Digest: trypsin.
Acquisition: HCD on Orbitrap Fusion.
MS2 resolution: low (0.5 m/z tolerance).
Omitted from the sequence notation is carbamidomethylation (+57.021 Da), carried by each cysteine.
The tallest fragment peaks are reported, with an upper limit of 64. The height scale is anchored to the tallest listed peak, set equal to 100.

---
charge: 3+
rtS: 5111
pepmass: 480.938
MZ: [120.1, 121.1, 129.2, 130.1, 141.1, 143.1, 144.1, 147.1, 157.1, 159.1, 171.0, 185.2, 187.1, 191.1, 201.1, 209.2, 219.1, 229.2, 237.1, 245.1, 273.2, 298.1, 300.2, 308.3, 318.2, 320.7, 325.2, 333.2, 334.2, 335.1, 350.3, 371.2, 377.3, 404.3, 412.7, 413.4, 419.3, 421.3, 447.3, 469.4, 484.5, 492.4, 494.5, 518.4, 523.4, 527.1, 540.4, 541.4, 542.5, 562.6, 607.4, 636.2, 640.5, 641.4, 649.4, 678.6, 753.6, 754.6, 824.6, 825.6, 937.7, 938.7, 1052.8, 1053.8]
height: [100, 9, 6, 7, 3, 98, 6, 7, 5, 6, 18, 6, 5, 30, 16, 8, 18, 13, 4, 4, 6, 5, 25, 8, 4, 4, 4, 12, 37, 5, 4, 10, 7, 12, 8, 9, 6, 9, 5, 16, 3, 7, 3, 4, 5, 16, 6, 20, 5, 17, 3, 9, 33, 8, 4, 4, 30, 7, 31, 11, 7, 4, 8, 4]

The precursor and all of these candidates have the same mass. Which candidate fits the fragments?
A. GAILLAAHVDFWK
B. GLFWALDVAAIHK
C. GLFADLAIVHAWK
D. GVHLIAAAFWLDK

Answer: C
How many b and y ions does each candidate match? 4 for A, 9 for B, 18 for C and 2 for D.

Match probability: 0.99
What each peak is:
- immonium F, 120.1
- y1-H2O, 129.2
- a2, 143.1
- y1, 147.1
- immonium W, 159.1
- b6-H2O^2+ or b3-H2O, 300.2
- b3, 318.2
- y2, 333.2
- y6^2+, 377.3
- y3, 404.3
- y7^2+, 412.7
- y8^2+, 469.4
- y4-H2O, 523.4
- y9^2+, 527.1
- y4, 541.4
- y4 isotope, 542.5
- y10^2+, 562.6
- y11^2+, 636.2
- y5, 640.5
- y5 isotope, 641.4
- y6, 753.6
- y6 isotope, 754.6
- y7, 824.6
- y7 isotope, 825.6
- y8, 937.7
- y8 isotope, 938.7
- y9, 1052.8
- y9 isotope, 1053.8